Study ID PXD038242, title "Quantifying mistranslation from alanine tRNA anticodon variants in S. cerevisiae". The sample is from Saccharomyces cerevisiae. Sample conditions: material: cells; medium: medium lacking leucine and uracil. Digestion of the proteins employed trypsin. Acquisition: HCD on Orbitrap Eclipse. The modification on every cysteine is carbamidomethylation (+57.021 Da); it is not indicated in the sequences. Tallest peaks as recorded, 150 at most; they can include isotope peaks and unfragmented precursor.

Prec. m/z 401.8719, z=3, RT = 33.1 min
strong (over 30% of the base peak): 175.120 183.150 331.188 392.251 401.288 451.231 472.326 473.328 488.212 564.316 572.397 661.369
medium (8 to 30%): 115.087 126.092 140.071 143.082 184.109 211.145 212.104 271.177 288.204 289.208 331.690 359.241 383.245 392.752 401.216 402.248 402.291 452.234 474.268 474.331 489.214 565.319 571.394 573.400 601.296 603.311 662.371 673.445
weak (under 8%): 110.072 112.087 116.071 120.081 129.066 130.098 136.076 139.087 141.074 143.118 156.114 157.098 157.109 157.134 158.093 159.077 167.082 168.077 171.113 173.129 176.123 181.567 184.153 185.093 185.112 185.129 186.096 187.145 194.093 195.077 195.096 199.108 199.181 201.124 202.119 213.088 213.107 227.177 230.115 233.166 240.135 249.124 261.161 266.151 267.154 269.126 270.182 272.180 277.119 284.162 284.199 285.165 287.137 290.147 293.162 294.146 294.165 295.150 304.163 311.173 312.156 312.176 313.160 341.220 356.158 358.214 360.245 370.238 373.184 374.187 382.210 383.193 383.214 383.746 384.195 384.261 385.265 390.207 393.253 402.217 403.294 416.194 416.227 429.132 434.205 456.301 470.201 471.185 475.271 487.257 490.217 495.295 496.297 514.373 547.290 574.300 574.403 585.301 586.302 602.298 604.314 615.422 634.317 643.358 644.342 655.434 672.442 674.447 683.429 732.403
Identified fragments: 175.120 [y1], 288.204 [y2], 359.241 [y3], 474.268 [y4], 603.311 [y5], 373.184 [b3], 488.212 [b4], 601.296 [b5], 157.109 [y1-H2O], 158.093 [y1-NH3], 271.177 [y2-NH3], 585.301 [y5-H2O], 356.158 [b3-NH3], 470.201 [b4-H2O], 471.185 [b4-NH3], 112.087 [imm. R-NH3], 176.123 [y1 iso1], 272.180 [y2-NH3 iso1], 289.208 [y2 iso1], 360.245 [y3 iso1], 374.187 [b3 iso1], 475.271 [y4 iso1], 489.214 [b4 iso1], 490.217 [b4 iso2], 586.302 [y5-H2O iso1], 602.298 [b5 iso1], 604.314 [y5 iso1]
Rank 1: RTDDLEDALR, 99%
Calculated mass: 1202.5891 Da
Precursor mass error: +3.9 ppm
Backbone bonds with an ion: 7 of 9
Source protein: Translation initiation factor eIF2B subunit alpha (GCN3, P14741)
Protein positions: 259-268
Species: Saccharomyces cerevisiae
Order not fixed by the main ion series: R1-D3